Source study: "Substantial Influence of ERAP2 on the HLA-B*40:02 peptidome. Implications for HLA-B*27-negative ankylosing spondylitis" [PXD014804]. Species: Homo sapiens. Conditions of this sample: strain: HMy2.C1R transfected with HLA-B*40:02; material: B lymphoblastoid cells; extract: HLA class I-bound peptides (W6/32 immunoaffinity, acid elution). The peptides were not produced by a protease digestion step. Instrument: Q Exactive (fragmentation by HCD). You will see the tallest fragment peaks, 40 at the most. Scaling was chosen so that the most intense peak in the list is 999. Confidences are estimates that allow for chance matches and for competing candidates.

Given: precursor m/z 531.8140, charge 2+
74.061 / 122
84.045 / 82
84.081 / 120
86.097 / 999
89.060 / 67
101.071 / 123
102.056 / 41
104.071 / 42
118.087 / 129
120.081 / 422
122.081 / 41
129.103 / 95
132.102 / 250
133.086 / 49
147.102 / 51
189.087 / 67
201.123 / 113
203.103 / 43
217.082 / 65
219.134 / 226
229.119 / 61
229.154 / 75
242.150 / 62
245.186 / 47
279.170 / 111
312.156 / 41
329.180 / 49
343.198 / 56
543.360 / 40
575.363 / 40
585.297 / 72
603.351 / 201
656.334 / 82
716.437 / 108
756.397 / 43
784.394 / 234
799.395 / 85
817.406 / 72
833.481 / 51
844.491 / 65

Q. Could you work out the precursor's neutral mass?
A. The neutral mass is 1061.613 Da, from (m/z − 1.00728) × 2.

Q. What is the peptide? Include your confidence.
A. {"KDVFIIQTV": "very high"}

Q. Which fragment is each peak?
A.
immonium T 74.061
immonium Q-NH3 84.045
immonium K-NH3 84.081
immonium L/I 86.097
immonium Q 101.071
y1 118.087
immonium F 120.081
y2-H2O 201.123
y2 219.134
IQ internal 242.150
y3-H2O 329.180
b3 343.198
b5 603.351
b6 716.437
b7 844.491

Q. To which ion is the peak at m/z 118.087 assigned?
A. m/z 118.087 is identified as y1, representing the last residue (V), charge 1+.

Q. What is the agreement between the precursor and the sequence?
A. The error is +1.3 ppm relative to the theoretical m/z of 531.8133.